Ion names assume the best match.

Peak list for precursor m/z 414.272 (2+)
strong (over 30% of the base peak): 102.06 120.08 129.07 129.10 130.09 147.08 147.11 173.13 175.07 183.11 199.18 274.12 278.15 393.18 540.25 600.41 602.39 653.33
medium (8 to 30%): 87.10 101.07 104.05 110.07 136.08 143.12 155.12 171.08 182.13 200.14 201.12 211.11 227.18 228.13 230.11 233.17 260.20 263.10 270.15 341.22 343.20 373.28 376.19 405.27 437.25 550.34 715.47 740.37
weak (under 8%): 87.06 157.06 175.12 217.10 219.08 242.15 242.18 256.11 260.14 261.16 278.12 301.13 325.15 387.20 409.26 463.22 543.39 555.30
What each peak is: 147.11 = y1, 260.20 = y2, 373.28 = y3, 543.39 = y5, 600.41 = y6, 228.13 = b2, 129.10 = y1-H2O, 130.09 = y1-NH3, 242.18 = y2-H2O, 211.11 = b2-NH3, 325.15 = b4-NH3, 437.25 = b5-H2O, 550.34 = b6-H2O, 101.07 = a1, 200.14 = a2, 405.27 = precursor-H2O++
Top candidate: QVGGLLLK, 0.99
Modified residues: none; Intensity explained: 29%; Observed mass: 826.529 Da; Residues the ladder does not order: Q1-V2, G4-L5
Probable second peptide in the scan: SSIFDMK [z=2] - 175.07 = b2, 278.15 = y2, 393.18 = y3, 540.25 = y4, 653.33 = y5, 740.37 = y6

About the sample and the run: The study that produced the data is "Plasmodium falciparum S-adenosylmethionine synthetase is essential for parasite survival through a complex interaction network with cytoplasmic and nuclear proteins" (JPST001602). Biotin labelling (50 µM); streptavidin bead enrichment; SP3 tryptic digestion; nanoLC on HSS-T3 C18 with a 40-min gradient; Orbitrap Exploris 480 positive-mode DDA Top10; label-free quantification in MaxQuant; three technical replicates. Experimental condition: organism: Plasmodium falciparum; strain: NF54; extract: streptavidin pull-down of biotinylated proteins; method: nanoLC-MS/MS Orbitrap Exploris 480 DDA positive mode. The sample was digested using trypsin. Acquired with HCD fragmentation.